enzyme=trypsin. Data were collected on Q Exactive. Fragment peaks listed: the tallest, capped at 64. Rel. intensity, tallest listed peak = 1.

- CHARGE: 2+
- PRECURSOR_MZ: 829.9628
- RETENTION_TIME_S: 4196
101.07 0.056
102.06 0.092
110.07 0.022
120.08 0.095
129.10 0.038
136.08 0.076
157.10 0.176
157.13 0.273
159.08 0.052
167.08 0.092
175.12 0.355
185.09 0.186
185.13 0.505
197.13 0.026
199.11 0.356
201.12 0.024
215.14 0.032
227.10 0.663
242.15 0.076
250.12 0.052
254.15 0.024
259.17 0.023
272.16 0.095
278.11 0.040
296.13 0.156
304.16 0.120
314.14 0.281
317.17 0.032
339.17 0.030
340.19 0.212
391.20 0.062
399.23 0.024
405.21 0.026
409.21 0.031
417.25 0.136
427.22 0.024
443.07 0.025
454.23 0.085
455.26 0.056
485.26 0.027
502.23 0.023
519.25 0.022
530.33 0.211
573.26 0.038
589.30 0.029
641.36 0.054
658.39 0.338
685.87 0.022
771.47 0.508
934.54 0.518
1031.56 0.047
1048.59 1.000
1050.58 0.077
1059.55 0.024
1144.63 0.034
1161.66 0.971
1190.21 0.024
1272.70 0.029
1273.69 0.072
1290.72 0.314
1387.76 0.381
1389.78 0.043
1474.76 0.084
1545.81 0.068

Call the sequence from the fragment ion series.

For the precursor at m/z 829.9628 in charge state 2+, the neutral mass is 1657.911 Da.

y-ion ladder, read starting at the C-terminus, from H2O plus a proton (19.018):
y1 175.12: +156.10 = R
y2 304.16: +129.04 = E
y3 417.25: +113.09 = L/I
y4 530.33: +113.08 = L/I
y5 658.39: +128.06 = Q
y6 771.47: +113.08 = L/I
y7 934.54: +163.07 = Y
y8 1048.59: +114.05 = N
y9 1161.66: +113.07 = L/I
y10 1290.72: +129.06 = E
y11 1387.76: +97.04 = P
y13 1545.81: +158.05 = a gap, perhaps A + S, or G + T
MH+ - last y ion: 113.11 = L/I

b series, read from the N-terminus, starting from a proton (1.007):
b2 185.13: +184.12 = a gap, perhaps A + L/I
b3 272.16: +87.03 = S

Between the cleavages of b 185.13 and y 1545.81, by the precursor mass: 71.01 = A

The matching peptide is IASPELNYLQLLER; 1657.904 Da is its calculated mass. Caveat: nothing in these steps tells L from I.

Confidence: 0.99
Peak annotations: 101.07: Q immonium; 102.06: E immonium; 136.08: Y immonium; 157.10: internal SP-CO; 157.13: a2; 159.08: internal AS; 167.08: internal SP-H2O; 175.12: y1; 185.09: internal SP; 185.13: b2; 199.11: internal PE-CO; 227.10: internal PE; 242.15: internal LQ; 250.12: internal NY-CO; 254.15: b3-H2O; 272.16: b3; 278.11: internal NY; 296.13: internal SPE-H2O; 304.16: y2; 314.14: internal SPE; 340.19: internal PEL; 391.20: internal LNY; 405.21: internal YLQ; 417.25: y3; 427.22: internal SPEL; 454.23: internal PELN; 530.33: y4; 641.36: y5-NH3; 658.39: y5; 685.87: y11-NH3++; 771.47: y6; 934.54: y7; 1031.56: y8-NH3; 1048.59: y8; 1144.63: y9-NH3; 1161.66: y9; 1272.70: y10-H2O; 1273.69: y10-NH3; 1290.72: y10; 1387.76: y11; 1545.81: y13